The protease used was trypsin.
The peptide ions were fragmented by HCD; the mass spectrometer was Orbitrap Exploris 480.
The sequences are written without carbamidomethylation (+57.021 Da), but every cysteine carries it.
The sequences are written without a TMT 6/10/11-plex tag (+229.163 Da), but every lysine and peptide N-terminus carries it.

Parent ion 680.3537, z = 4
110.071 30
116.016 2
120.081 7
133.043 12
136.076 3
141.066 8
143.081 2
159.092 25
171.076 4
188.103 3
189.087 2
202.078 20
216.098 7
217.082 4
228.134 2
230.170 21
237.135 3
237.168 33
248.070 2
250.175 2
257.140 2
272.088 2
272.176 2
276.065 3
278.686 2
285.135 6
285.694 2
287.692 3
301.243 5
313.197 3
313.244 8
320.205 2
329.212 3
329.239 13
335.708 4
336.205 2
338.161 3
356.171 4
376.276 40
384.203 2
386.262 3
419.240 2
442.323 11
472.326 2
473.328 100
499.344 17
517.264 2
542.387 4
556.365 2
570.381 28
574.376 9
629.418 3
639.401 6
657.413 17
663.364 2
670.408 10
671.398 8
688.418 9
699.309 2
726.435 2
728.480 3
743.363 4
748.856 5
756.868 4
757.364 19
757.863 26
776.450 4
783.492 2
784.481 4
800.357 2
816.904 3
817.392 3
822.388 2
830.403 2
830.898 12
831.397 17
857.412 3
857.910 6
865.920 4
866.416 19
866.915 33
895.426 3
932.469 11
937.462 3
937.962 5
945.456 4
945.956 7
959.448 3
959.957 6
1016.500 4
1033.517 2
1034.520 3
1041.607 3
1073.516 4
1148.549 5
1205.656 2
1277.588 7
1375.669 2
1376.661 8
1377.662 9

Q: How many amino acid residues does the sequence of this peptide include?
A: Length: 20 residues.

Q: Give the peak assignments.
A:
376.276,y1
473.328,y2
237.168,y2++
574.376,y3
287.692,y3++
688.418,y4
329.239,b1
442.323,b2
499.344,b3
570.381,b4
657.413,b5
932.469,b7
1033.517,b8
1148.549,b9
1277.588,b10
1376.661,b11
757.364,b12++
830.898,b13++
866.416,b14++
959.448,b15++
556.365,y3-H2O
278.686,y3-H2O++
670.408,y4-H2O
671.398,y4-NH3
335.708,y4-H2O++
783.492,y5-H2O
784.481,y5-NH3
663.364,y9-NH3++
639.401,b5-H2O
822.388,b13-NH3++
857.412,b14-H2O++
301.243,a1
542.387,a4
629.418,a5
188.103,internal-NT-CO
189.087,internal-DT-CO
216.098,internal-NT
217.082,internal-DT
228.134,internal-LN
237.135,internal-VH
248.070,internal-SC
257.140,internal-HF-CO
276.065,internal-CD
285.135,internal-HF
356.171,internal-HFA
384.203,internal-VHF
110.071,imm H
120.081,imm F
133.043,imm C(cam)
159.092,imm W
230.170,cleaved tag
757.863,b12++ isotope
831.397,b13++ isotope
866.915,b14++ isotope
959.957,b15++ isotope
1034.520,b8 isotope
1377.662,b11 isotope

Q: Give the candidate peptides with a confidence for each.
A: {"VIGASCDTN[Deamidated]EVHFAWLNTPK": "very high"}

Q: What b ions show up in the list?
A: b1, b2, b3, b4, b5, b7, b8, b9, b10, b11, b12, b13, b14 and b15.

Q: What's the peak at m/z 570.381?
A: For m/z 570.381, the assignment is b4: the first 4 residues (VIGA), charge 1+.